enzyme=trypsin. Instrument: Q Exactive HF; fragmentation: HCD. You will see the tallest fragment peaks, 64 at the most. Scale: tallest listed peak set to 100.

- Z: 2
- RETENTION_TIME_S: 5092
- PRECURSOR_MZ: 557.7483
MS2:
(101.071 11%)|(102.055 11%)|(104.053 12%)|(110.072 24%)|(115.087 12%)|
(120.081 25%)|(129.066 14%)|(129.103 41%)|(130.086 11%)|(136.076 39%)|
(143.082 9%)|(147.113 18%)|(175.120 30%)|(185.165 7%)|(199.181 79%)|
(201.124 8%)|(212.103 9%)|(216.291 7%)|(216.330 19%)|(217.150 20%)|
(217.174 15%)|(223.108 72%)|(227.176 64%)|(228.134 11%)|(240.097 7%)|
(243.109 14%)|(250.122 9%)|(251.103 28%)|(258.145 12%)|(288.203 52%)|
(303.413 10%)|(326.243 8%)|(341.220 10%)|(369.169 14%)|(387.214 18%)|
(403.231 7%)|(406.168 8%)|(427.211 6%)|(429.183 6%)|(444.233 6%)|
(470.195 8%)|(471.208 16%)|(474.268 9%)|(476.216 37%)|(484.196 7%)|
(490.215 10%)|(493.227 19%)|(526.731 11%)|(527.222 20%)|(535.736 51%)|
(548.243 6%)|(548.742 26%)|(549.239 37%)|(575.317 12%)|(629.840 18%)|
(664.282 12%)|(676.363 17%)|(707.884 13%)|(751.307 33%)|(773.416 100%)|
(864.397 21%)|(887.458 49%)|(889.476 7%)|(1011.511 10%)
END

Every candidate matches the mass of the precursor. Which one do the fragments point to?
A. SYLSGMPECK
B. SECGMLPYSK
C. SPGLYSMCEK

SYLSGMPECK, listed as A.

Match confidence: 99%
Fragment matches: 102.055: immonium E, 104.053: immonium M, 129.103: y1-H2O, 130.086: y1-NH3, 136.076: immonium Y, 147.113: y1, 223.108: a2, 250.122: y2, 251.103: b2, 258.145: int(LSG), 476.216: y4, 548.742: precursor-H2O²⁺, 549.239: precursor-NH3²⁺, 664.282: y6, 751.307: y7, 864.397: y8